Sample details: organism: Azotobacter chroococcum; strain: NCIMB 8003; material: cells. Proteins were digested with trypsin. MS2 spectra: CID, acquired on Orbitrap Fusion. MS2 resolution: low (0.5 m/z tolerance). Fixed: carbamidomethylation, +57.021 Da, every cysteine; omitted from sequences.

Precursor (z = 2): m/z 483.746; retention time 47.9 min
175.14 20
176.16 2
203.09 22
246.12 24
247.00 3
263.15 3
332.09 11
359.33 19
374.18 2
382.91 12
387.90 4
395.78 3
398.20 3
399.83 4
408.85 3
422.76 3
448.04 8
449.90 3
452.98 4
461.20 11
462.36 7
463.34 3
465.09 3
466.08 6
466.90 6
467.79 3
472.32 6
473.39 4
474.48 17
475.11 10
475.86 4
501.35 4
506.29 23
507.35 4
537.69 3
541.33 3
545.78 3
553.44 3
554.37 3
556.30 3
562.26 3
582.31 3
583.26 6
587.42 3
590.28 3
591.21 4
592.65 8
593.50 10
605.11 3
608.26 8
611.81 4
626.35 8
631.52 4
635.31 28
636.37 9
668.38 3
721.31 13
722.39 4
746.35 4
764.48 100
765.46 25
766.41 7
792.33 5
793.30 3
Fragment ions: y2 at 246.12 | y3 at 359.33 | y4 at 506.29 | y5 at 635.31 | y6 at 764.48 | y6++ at 382.91 | b2 at 203.09 | b3 at 332.09 | b4 at 461.20 | b5 at 608.26 | b6 at 721.31 | b7 at 792.33 | y6-H2O at 746.35 | b5-H2O at 590.28 | y1 or a2 at 175.14 | y4 isotope at 507.35 | y5 isotope at 636.37 | b6 isotope at 722.39 | y6 isotope at 765.46 | b7 isotope at 793.30
Interpretation: AMEEFLAR (99%)
Mods: none; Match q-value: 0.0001; Order taken from the database: A1-M2